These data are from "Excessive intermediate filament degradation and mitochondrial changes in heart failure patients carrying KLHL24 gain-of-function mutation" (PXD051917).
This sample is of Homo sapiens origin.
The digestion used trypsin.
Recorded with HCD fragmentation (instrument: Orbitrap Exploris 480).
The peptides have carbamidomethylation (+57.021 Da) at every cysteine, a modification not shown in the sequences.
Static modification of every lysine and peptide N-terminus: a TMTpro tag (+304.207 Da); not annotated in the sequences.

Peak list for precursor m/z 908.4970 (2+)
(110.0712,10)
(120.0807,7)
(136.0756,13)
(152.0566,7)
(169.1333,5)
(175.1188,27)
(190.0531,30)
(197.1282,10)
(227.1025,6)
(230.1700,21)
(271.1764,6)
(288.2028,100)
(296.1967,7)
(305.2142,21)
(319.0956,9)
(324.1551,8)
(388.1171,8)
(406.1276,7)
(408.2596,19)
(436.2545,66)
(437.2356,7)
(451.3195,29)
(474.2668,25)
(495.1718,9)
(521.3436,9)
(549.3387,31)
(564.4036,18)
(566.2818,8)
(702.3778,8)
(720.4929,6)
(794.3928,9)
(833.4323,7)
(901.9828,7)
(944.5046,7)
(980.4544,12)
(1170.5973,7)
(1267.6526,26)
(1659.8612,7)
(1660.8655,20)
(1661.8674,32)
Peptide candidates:
1. MLPPEIELDADLR (high)
Mods: only the fixed ones | Calculated mass: 1814.9773 Da | Share of listed intensity explained: 57% | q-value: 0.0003 | From protein: Titin (TTN, Q8WZ42) | Residues: 22782-22794 | Measured neutral mass: 1814.979 Da | Order not fixed by the main ion series: P4-E5, I6-E7, L8-D9, A10-D11
Fragment matches: 175.1188 (y1) | 288.2028 (y2) | 474.2668 (y4) | 702.3778 (y6) | 944.5046 (y8) | 1170.5973 (y10) | 1267.6526 (y11) | 436.2545 (b1) | 549.3387 (b2) | 271.1764 (y2-NH3) | 408.2596 (a1) | 521.3436 (a2) | 227.1025 (PE internal) | 324.1551 (PPE internal) | 437.2356 (LPPE internal) | 566.2818 (PPEIE internal) | 305.2142 (tag ion)